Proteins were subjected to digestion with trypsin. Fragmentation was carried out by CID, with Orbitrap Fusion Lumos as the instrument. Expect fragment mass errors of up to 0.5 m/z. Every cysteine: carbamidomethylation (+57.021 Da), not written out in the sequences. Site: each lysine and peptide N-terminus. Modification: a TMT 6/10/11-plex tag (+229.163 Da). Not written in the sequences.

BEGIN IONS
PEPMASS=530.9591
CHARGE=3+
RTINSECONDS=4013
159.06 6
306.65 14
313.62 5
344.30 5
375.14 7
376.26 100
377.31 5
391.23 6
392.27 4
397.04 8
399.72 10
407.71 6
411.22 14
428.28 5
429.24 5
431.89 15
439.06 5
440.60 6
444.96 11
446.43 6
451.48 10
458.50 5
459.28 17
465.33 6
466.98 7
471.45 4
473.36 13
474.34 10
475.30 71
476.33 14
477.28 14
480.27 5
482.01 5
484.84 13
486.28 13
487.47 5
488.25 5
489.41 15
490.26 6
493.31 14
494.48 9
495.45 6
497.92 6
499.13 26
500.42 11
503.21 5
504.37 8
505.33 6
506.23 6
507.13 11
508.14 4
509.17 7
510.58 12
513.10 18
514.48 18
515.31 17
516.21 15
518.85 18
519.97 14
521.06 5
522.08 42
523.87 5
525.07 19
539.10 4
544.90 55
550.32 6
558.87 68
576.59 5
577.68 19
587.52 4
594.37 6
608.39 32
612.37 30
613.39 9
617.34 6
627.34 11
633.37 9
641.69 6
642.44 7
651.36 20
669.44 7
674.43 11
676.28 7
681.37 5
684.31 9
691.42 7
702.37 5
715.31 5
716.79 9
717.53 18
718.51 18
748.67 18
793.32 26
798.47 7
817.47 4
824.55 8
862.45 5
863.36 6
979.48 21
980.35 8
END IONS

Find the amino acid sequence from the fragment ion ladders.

Neutral mass 1589.855 Da (precursor m/z 530.9591, 3+).

y ions, from the C-terminus, starting at water plus a proton (19.018):
y1 376.26: +357.24 = K(+229.16)
y2 475.30: +99.04 = V
y3 612.37: +137.07 = H
y4 798.47: +186.10 = W
What is left from the last y ion to MH+: 792.39 = an unread stretch

b series, read from the N-terminus, starting from a proton (1.007):
b2 486.28: +485.27 = perhaps Q + Q, after taking off the terminal +229.16
b3 633.37: +147.09 = F
b4 793.32: +159.95 = C(+57.02)
b5 979.48: +186.16 = W
Final b -> MH+ less water: 593.37 = an unread stretch

What the steps support is [485.27]FCWHVK; they leave the rest open.

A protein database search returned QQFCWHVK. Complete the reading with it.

485.27 Da is (tmt)-QQ, whose residues add up to 485.280.
Peptide mass: 1589.854 Da (calculated).

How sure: confident, 99%
Fragment matches: 376.26 (y1); 475.30 (y2); 612.37 (y3); 306.65 (y3^2+); 798.47 (y4); 399.72 (y4^2+); 617.34 (y7^2+); 486.28 (b2); 633.37 (b3); 793.32 (b4); 979.48 (b5); 558.87 (b6^2+); 608.39 (b7^2+); 594.37 (y3-H2O); 525.07 (p-H2O^3+); 159.06 (Imm-W); 377.31 (y1 M+1); 476.33 (y2 M+1); 487.47 (b2 M+1); 613.39 (y3 M+1); 980.35 (b5 M+1)